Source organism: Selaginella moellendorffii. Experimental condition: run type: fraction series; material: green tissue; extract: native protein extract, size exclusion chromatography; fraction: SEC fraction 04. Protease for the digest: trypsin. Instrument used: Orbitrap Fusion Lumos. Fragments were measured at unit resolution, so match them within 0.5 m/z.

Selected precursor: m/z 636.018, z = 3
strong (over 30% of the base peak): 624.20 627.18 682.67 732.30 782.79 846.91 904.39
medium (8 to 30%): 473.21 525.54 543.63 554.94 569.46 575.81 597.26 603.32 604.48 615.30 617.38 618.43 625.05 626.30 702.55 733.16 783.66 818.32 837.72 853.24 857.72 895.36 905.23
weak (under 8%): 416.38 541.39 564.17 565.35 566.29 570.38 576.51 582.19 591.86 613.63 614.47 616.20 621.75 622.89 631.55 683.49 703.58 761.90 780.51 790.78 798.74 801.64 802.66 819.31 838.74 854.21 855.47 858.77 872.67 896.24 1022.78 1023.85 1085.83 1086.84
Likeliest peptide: VNGATVN[Deamidated]VGVHPSNVVITK
Confidence in the match: 65%
Other contenders: VN[Deamidated]GATVNVGVHPSNVVITK [15%]
Peak identities (top candidate):
| m/z | ion |
|---|---|
| 525.54 | b11++ |
| 541.39 | y5-H2O |
| 575.81 | y11++ |
| 603.32 | y18+++ |
| 617.38 | b13++ |
| 682.67 | y13++ |
| 732.30 | y14++ |
| 782.79 | y15++ |
| 818.32 | y16++ |
| 846.91 | y17++ |
| 857.72 | y8 |
| 858.77 | y8 isotope |
| 904.39 | y18++ |